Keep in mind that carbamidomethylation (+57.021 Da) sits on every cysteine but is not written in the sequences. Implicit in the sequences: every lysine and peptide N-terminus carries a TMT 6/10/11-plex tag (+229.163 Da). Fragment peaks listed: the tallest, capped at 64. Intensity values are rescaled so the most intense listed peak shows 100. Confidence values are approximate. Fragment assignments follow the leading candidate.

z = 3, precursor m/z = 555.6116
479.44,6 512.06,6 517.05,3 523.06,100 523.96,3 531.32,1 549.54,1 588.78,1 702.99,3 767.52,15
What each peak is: 702.99 b10++ | 767.52 b11++ | 512.06 b11+++ | 479.44 b11-H3PO4+++ | 523.06 precursor-H3PO4+++
Putative peptide: AS[+79.9663]SRPRPDDLEI [45%] / ASS[+79.9663]RPRPDDLEI [45%]
Taxon: Mus musculus | Neutral mass: 1663.813 Da

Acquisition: Taxonomy: Mus musculus. Sample details: material: striatum; treatment: L-DOPA; extract: phosphopeptide enrichment (Fe-NTA). The peptides come from proteins digested with trypsin. Instrument: Orbitrap Fusion (fragmentation by CID). Fragment tolerance: 0.5 m/z.